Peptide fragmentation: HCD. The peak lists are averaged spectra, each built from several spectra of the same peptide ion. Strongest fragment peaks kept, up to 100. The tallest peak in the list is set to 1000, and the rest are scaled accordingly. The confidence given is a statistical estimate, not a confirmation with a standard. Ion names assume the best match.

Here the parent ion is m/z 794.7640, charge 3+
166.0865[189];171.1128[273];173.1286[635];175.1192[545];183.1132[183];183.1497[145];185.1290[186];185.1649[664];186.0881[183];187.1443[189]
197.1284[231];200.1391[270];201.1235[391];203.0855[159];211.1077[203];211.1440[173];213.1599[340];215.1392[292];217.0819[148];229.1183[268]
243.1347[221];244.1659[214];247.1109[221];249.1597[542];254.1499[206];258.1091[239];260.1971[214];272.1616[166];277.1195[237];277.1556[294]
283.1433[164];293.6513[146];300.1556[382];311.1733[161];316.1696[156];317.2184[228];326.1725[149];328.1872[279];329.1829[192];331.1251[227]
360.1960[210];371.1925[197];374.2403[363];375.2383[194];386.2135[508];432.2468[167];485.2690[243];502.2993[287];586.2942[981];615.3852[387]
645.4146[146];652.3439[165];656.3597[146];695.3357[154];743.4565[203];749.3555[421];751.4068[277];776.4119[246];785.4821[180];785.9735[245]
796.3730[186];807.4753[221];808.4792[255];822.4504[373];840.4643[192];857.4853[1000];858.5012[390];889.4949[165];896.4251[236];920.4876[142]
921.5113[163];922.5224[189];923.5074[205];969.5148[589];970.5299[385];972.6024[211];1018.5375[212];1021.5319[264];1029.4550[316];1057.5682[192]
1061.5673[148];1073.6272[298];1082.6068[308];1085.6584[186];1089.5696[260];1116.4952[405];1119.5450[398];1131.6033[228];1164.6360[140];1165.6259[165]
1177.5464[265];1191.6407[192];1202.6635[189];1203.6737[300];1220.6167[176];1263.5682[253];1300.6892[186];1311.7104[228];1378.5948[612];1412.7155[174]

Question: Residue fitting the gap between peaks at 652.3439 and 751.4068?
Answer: That is a gap of 99.0629, so it matches valine (V) (residue mass 99.0684).

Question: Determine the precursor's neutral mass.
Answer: The expression (m/z − 1.00728) × 3 evaluates to 2381.270 Da.

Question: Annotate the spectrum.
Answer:
857.4853 → y7
969.5148 → b9
858.5012 → y7 M+1
615.3852 → y5
970.5299 → b9 M+1
822.4504 → b8
374.2403 → y3
1082.6068 → b10
502.2993 → y4
751.4068 → b7
200.1391 → a2
485.2690 → b9^2
331.1251 → int(TDN)
260.1971 → y2
211.1077 → b2-NH3
375.2383 → y3 M+1
1191.6407 → parent^2
840.4643 → y7-NH3
329.1829 → b3
1300.6892 → y11
1412.7155 → b13
652.3439 → b6
1165.6259 → b11-H2O
311.1733 → b3-H2O

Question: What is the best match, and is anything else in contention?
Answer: VQTVSHVAFITDNINQLQNLK 0.98

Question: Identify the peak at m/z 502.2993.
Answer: The signal at m/z 502.2993 corresponds to y4, namely the last 4 residues (QNLK), charge 1+.

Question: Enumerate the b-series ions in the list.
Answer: b3, b6, b7, b8, b9, b10 and b13.

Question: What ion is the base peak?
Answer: Peak m/z 857.4853 -> y7: the last 7 residues (NQLQNLK), charge 1+.

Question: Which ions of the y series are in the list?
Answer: y2, y3, y4, y5, y7 and y11.